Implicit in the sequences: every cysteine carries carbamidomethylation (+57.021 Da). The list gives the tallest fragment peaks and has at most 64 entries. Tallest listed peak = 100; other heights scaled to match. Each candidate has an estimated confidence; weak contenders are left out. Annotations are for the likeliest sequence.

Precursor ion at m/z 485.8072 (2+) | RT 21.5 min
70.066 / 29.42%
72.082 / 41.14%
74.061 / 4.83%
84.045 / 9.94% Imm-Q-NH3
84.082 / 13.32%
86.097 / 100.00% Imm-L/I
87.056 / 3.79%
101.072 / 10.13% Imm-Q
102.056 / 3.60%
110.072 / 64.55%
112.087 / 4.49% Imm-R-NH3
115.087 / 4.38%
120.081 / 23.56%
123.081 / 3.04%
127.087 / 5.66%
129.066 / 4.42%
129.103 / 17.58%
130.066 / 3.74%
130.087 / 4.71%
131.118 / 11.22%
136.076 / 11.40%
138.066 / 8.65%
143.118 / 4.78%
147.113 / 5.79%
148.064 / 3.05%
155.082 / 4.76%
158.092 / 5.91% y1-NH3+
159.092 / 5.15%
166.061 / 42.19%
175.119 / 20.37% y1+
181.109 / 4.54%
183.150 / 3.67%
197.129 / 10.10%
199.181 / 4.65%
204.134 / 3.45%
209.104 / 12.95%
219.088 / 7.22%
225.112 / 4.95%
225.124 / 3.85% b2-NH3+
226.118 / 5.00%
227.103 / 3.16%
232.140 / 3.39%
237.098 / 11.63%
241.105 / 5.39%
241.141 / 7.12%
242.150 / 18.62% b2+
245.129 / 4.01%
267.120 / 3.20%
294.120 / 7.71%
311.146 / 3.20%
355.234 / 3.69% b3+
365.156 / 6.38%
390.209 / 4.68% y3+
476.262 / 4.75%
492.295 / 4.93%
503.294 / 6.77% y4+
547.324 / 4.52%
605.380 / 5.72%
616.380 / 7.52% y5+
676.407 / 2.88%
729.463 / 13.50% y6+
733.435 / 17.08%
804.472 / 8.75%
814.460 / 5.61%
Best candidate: LQLLLSQR
Estimated confidence: 55%
Alternative assignments: AAVILITGGR [45%]
The fragments do not clearly separate these candidates.
Neutral mass: 969.600 Da

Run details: Organism: Nitrospira moscoviensis. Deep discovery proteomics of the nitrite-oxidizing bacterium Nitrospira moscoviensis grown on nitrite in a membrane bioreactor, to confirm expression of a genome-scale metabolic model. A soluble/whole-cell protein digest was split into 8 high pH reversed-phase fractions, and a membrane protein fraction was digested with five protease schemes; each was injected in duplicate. Sample details: strain: M-1; genome: NZ_CP011801.1; material: cells; medium: NOB mineral salts medium with nitrite; setting: membrane bioreactor, steady state; extract: membrane protein fraction (DDM solubilised). Proteins were proteolysed with trypsin. Recorded on Q Exactive.